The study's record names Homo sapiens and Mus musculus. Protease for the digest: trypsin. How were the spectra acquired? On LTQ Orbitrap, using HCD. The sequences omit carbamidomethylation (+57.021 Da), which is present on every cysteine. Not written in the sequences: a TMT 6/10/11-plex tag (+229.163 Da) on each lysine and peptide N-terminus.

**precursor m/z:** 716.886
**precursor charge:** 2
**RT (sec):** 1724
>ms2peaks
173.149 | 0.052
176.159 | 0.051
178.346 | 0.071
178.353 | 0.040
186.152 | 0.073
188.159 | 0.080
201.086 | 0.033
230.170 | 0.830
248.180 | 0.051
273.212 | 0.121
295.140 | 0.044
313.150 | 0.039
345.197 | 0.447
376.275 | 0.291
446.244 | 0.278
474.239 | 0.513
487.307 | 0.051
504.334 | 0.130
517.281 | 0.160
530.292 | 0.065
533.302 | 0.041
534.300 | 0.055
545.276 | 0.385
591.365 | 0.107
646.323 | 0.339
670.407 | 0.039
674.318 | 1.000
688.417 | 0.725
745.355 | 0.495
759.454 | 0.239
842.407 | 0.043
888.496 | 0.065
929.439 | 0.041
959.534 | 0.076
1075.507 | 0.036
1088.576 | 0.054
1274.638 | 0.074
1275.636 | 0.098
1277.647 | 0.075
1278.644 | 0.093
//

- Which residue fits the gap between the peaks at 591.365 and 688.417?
  With a residue mass of 97.053, proline (P) matches the gap of 97.052.

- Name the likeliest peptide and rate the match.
  - DEAEAPSQK (prob. 99%)

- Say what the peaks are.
  b_4 674.318, whole tag 230.170, y_4 688.417, b_2 474.239, b_5 745.355, b_1 345.197, b_3 545.276, a_4 646.323, y_1 376.275, a_2 446.244, y_5 759.454, a_3 517.281, y_2 504.334, y_3 591.365, y_7 959.534, y_6 888.496, y_8 1088.576, y_2-NH3 487.307, internal PSQ-H2O 295.140, b_6 842.407, b_7 929.439, y_4-H2O 670.407, internal PSQ 313.150, internal EA 201.086

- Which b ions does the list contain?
  b1, b2, b3, b4, b5, b6 and b7.

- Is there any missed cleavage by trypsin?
  Zero.